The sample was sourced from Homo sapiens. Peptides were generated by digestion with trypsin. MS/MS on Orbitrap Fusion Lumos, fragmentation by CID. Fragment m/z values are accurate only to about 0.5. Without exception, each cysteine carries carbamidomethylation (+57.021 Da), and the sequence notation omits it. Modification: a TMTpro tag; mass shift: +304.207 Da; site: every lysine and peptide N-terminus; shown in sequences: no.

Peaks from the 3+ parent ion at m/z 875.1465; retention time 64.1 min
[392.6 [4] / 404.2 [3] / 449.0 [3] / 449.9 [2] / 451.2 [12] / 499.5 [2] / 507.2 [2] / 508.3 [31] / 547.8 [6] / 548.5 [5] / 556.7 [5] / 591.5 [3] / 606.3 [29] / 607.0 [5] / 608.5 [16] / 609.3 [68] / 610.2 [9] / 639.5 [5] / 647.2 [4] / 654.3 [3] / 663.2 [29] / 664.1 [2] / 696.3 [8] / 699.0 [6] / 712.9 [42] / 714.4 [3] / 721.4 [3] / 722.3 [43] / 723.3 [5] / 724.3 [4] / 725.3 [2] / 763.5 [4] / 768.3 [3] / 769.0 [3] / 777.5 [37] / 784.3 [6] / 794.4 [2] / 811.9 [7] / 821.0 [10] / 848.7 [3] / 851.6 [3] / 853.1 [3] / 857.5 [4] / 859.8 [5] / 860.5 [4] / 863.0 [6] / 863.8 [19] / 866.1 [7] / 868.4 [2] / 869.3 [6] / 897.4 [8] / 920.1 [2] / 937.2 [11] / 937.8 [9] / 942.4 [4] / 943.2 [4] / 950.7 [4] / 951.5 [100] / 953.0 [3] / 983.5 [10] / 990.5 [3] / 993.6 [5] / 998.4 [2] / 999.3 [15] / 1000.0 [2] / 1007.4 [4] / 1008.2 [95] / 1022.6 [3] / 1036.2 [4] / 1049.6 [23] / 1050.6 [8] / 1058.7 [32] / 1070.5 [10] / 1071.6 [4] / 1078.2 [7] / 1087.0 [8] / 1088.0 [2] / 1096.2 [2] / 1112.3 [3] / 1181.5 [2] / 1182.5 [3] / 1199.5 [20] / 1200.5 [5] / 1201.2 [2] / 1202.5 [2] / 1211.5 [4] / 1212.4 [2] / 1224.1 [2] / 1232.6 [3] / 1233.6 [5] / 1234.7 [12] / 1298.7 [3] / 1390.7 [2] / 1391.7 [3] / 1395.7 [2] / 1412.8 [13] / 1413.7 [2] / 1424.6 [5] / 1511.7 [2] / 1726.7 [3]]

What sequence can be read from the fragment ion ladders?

For the precursor at m/z 875.1465 in charge state 3+, the neutral mass is 2622.418 Da.

The y-ion series, read from the C-terminus, with a start of 19.018 (water plus a proton):
y1 451.2: +432.2 = K(+304.21)
y2 508.3: +57.1 = G
y3 609.3: +101.0 = T
y4 722.3: +113.0 = L/I
y6 983.5: +261.2 = tentatively C(+57.02) + T, or F + N, or M(+15.99) + N, order unknown
y7 1070.5: +87.0 = S
y8 1199.5: +129.0 = E
y9 1298.7: +99.2 = V
y10 1412.8: +114.1 = N
y11 1511.7: +98.9 = V
From the final y ion to the full peptide (MH+): 1111.7 = a stretch that the mass alone does not identify

b ladder as read from the N-terminus, with a proton (1.007) as the base:
b1 404.2: +403.2 = V with the terminal +304.21
b ion 784.3: +380.1 = a stretch that the mass alone does not identify
b ion 897.4: +113.1 = L/I
b ion 1211.5: +314.1 = tentatively Q + W, order unknown
b ion 1424.6: +213.1 = tentatively G + R, or N + V, order unknown

Across the two ladders, b 897.4 to the complement of y 1511.7: 215.3 = tentatively N + T, or Q + S, order unknown

From these steps alone: V[gap 380.1]L[gap 215.3]VNVES[gap 261.2]LTGK. L is written for L/I.

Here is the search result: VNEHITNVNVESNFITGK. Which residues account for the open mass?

380.1: NEH, 380.144 by calculation
215.3: TN, 215.091 by calculation
261.2: NF, 261.111 by calculation
Calculated mass 2622.426 Da; observed 2622.418 Da.

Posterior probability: 99%
Annotated peaks:
451.2: y1
508.3: y2
609.3: y3
722.3: y4
983.5: y6
1070.5: y7
1199.5: y8
1298.7: y9
1412.8: y10
1511.7: y11
863.8: y13^2
404.2: b1
784.3: b4
392.6: b4^2
897.4: b5
556.7: b7^2
1211.5: b8
606.3: b8^2
663.2: b9^2
1424.6: b10
712.9: b10^2
777.5: b11^2
821.0: b12^2
951.5: b14^2
1008.2: b15^2
1058.7: b16^2
1087.0: b17^2
1181.5: y8-H2O
1182.5: y8-NH3
1395.7: y10-NH3
1049.6: b16-H2O^2
999.3: b15-H2O^2 or b15-NH3^2
610.2: y3 iso1
723.3: y4 iso1
1071.6: y7 iso1
1200.5: y8 iso1
1212.4: b8 iso1
1413.7: y10 iso1